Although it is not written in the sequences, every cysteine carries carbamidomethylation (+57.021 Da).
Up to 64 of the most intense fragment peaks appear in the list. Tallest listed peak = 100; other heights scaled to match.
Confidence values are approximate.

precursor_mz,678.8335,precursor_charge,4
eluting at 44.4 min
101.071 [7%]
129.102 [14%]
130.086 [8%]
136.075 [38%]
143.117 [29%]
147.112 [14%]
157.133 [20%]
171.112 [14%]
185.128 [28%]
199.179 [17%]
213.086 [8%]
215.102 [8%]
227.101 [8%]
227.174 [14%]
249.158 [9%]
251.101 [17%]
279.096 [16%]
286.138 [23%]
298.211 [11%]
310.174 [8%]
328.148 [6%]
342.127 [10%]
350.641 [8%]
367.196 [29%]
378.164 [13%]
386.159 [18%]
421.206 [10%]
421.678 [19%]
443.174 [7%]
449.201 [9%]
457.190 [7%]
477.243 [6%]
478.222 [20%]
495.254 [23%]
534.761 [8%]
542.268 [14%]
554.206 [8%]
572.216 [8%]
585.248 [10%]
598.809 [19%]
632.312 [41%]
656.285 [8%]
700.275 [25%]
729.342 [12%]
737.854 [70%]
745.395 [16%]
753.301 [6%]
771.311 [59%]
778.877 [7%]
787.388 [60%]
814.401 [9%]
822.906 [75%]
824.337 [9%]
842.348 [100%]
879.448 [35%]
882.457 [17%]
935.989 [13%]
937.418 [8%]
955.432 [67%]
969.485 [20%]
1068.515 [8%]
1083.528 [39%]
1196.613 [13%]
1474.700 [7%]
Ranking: {"PDETEQAALLAVDYINSHIHQGYK": 0.55, "DPETEQAALLAVDYINSHIHQGYK": 0.20}
The order of two neighbouring residues is in doubt.
Fragment annotation for the leading candidate: 101.071 -> imm(Q), 129.102 -> y1-H2O, 130.086 -> y1-NH3, 136.075 -> imm(Y), 143.117 -> int AV-CO, 147.112 -> y1, 157.133 -> int AL-CO, 171.112 -> int AV, 185.128 -> int AL, 199.179 -> int LL-CO, 213.086 -> b2, 215.102 -> int VD, 227.174 -> int LL, 251.101 -> int DY-CO, 279.096 -> int DY, 286.138 -> int AVD, 298.211 -> int ALL, 310.174 -> y2, 342.127 -> b3, 367.196 -> y3, 378.164 -> int VDY, 443.174 -> b4, 449.201 -> int AVDY, 477.243 -> y4-H2O, 478.222 -> y4-NH3, 495.254 -> y4, 542.268 -> y9²⁺, 554.206 -> b5-H2O, 572.216 -> b5, 598.809 -> y10²⁺, 632.312 -> y5, 700.275 -> b6, 729.342 -> y12-NH3²⁺, 737.854 -> y12²⁺, 745.395 -> y6, 753.301 -> b7-H2O, 771.311 -> b7, 778.877 -> y13-NH3²⁺, 787.388 -> y13²⁺, 822.906 -> y14²⁺, 824.337 -> b8-H2O, 842.348 -> b8, 879.448 -> y15²⁺, 882.457 -> y7, 935.989 -> y16²⁺, 937.418 -> b9-H2O, 955.432 -> b9, 969.485 -> y8, 1068.515 -> b10, 1083.528 -> y9, 1196.613 -> y10, 1474.700 -> y12

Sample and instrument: The sample originates from Equus caballus. Sample conditions: material: pregnant mare serum gonadotropin product; product: company A. The proteins had been digested by trypsin. The peptides were measured on Q Exactive.